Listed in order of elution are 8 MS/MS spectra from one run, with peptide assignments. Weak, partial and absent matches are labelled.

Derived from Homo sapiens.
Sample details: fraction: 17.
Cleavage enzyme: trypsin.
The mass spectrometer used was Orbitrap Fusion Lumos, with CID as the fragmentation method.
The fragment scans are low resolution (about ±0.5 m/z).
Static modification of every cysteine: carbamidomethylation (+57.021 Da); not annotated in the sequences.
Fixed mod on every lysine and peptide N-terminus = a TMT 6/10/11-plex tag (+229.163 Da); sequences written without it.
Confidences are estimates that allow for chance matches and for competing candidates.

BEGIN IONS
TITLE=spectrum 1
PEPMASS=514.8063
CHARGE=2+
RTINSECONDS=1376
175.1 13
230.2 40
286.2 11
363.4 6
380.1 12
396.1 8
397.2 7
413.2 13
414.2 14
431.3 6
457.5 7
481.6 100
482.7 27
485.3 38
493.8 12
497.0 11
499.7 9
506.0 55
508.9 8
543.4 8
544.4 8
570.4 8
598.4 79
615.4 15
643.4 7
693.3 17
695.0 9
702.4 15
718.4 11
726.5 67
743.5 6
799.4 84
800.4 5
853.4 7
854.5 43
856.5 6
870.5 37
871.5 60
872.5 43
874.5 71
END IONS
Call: none found

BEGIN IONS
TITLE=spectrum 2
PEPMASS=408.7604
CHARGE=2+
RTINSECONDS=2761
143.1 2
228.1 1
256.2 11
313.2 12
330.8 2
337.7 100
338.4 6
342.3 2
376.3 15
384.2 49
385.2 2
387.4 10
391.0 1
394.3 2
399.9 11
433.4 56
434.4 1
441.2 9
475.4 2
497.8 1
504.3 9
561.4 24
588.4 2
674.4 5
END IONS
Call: unassigned

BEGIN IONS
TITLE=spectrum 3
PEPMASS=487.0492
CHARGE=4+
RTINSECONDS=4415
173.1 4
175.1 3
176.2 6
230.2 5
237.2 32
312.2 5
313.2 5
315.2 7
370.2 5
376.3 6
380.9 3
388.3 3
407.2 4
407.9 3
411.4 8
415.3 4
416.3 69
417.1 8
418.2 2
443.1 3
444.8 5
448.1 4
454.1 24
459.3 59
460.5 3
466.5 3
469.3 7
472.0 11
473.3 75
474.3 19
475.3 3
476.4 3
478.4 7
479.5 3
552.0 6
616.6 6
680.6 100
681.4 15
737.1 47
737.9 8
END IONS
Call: WGLETRTRQIVK
Estimated confidence: 35%
Other candidates: none
Matched peaks: y9^2+ at 680.6; b2 at 473.3; b1 at 416.3; y10^2+ at 737.1; b2^2+ at 237.2; y9^3+ at 454.1; b2 isotope at 474.3; b1 isotope at 417.1; y1 at 376.3; a1 at 388.3

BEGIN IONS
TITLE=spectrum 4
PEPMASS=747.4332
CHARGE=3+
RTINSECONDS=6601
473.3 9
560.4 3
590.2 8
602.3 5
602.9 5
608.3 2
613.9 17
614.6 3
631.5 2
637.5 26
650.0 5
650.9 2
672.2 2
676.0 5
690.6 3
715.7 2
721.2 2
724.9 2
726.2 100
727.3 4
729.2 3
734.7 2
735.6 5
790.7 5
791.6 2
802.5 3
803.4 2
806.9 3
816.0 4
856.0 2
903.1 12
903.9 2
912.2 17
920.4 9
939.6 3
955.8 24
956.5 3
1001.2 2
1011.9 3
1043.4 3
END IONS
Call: unidentified

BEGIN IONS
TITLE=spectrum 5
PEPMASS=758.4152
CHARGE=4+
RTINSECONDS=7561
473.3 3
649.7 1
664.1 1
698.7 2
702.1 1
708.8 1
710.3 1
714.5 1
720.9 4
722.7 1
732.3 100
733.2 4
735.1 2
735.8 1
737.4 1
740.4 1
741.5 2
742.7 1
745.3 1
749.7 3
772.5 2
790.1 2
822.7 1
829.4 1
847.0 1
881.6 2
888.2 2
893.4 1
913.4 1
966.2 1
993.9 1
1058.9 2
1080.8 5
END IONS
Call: not identified

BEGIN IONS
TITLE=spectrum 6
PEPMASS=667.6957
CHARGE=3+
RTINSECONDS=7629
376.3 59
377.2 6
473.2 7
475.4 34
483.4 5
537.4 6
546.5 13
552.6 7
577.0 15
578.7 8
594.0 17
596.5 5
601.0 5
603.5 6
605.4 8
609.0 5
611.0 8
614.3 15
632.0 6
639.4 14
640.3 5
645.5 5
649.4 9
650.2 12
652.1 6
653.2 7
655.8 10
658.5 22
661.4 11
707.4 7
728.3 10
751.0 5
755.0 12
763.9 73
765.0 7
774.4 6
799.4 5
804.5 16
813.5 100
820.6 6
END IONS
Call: unidentified

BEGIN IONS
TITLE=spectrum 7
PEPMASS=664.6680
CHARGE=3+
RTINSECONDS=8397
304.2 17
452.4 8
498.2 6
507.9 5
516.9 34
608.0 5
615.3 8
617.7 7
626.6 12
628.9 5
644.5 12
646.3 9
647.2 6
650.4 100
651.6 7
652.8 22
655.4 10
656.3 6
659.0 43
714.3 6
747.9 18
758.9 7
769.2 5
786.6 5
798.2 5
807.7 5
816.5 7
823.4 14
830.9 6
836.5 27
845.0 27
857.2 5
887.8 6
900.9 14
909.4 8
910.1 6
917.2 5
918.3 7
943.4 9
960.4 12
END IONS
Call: none found

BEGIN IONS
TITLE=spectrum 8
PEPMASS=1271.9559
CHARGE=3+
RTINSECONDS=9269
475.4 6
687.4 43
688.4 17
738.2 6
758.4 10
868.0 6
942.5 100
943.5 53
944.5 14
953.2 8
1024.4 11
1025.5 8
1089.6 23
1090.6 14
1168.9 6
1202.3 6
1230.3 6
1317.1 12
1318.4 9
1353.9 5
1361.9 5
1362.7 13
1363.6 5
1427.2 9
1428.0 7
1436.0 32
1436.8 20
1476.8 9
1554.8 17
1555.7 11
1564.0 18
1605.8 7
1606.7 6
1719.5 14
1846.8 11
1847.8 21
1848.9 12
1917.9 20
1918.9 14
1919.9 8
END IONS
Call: none found